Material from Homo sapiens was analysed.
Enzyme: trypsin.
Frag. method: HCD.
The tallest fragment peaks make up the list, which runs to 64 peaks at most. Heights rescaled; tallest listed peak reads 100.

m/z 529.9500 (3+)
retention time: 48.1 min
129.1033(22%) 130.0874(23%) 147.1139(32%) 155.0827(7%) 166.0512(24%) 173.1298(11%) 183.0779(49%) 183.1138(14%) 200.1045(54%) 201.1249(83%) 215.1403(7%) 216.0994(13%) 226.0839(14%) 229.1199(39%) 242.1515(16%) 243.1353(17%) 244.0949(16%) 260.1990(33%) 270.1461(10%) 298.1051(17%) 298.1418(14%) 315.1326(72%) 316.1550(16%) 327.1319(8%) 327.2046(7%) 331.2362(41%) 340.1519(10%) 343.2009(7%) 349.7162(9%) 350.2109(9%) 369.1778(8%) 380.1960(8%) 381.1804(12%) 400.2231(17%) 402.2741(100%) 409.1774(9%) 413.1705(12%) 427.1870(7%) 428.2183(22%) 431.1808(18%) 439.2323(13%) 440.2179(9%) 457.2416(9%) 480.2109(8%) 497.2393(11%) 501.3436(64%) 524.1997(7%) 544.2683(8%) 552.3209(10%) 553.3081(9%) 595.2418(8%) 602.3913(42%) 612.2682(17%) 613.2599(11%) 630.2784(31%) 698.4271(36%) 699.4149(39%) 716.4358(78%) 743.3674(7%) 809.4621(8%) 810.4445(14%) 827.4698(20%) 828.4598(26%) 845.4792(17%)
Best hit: AQDLSN(+0.98)LENTVAALK
Confidence: 99%
PTMs: deamidation on N6
Formula: C67H114N18O26
Monoisotopic mass: 1586.8152 Da
Precursor error: +8.2 ppm
Explained intensity: 82%
Protein match: Leucine zipper transcription factor-like protein 1 (LZTFL1, Q9NQ48)
Protein's organism: Homo sapiens
Order not fixed by the main ion series: A1-Q2, S5-N6
Fragment matches:
129.1033(22%)[y1-18] 130.0874(23%)[y1-17] 147.1139(32%)[y1] 155.0827(7%)[n/a] 166.0512(24%)[n/a] 173.1298(11%)[int. LS-28] 183.0779(49%)[b2-17] 183.1138(14%)[int. LS-18] 200.1045(54%)[b2] 201.1249(83%)[int. LS] 215.1403(7%)[int. LE-28] 216.0994(13%)[int. NT] 226.0839(14%)[n/a] 229.1199(39%)[int. DL] 242.1515(16%)[int. VAA] 243.1353(17%)[int. LE] 244.0949(16%)[int. QD] 260.1990(33%)[y2] 270.1461(10%)[n/a] 298.1051(17%)[b3-17] 298.1418(14%)[int. DLS-18] 315.1326(72%)[b3] 316.1550(16%)[int. DLS] 327.1319(8%)[n/a] 327.2046(7%)[n/a] 331.2362(41%)[y3] 340.1519(10%)[n/a] 343.2009(7%)[int. TVAA] 349.7162(9%)[y7-18^2] 350.2109(9%)[y7-17^2] 369.1778(8%)[n/a] 380.1960(8%)[n/a] 381.1804(12%)[n/a] 400.2231(17%)[a4] 402.2741(100%)[y4] 409.1774(9%)[n/a] 413.1705(12%)[n/a] 427.1870(7%)[n/a] 428.2183(22%)[b4] 431.1808(18%)[int. DLSN(+0.98)] 439.2323(13%)[n/a] 440.2179(9%)[n/a] 457.2416(9%)[n/a] 480.2109(8%)[n/a] 497.2393(11%)[b5-18] 501.3436(64%)[y5] 524.1997(7%)[n/a] 544.2683(8%)[n/a] 552.3209(10%)[n/a] 553.3081(9%)[n/a] 595.2418(8%)[n/a] 602.3913(42%)[y6] 612.2682(17%)[b6-18] 613.2599(11%)[n/a] 630.2784(31%)[b6] 698.4271(36%)[y7-18] 699.4149(39%)[y7-17] 716.4358(78%)[y7] 743.3674(7%)[b7] 809.4621(8%)[n/a] 810.4445(14%)[n/a] 827.4698(20%)[y8-18] 828.4598(26%)[y8-17] 845.4792(17%)[y8]